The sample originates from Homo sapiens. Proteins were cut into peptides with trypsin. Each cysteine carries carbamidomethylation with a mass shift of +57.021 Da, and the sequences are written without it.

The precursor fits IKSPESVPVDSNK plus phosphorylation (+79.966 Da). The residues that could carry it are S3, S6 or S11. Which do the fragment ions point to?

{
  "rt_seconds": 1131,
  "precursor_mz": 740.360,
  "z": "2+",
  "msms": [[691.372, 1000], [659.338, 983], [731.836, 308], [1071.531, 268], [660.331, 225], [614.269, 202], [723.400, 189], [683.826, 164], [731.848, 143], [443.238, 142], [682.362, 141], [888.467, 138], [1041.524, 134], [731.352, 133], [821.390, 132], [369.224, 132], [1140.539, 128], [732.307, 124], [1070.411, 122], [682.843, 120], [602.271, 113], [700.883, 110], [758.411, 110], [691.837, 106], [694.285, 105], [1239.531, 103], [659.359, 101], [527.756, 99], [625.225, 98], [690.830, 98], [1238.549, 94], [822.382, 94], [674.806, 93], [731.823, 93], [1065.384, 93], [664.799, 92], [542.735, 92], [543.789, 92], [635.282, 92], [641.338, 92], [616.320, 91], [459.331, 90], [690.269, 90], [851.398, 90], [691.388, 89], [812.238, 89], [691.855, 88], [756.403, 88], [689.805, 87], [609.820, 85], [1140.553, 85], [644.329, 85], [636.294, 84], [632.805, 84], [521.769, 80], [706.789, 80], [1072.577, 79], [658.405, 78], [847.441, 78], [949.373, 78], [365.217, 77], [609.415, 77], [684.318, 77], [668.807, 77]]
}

The peptide is IKS(ph)PESVPVDSNK; the site is S3. A modification at S3 accounts for b5 at 635.282 and y10 at 1071.531, whereas one at S6 does not. Placement on S3 fits y6 at 659.338, b7 at 821.390 and y10 at 1071.531; placement on S11 does not.

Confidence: 99%
Assignments:
- 691.372: prec-98^2
- 659.338: y6
- 1071.531: y10
- 723.400: b7-98
- 683.826: y12^2
- 731.848: prec-17^2
- 731.352: prec-18^2
- 821.390: b7
- 758.411: y7
- 527.756: y10-17^2
- 1238.549: y11
- 674.806: y12-18^2
- 635.282: b5
- 641.338: y6-18
- 1140.553: y11-98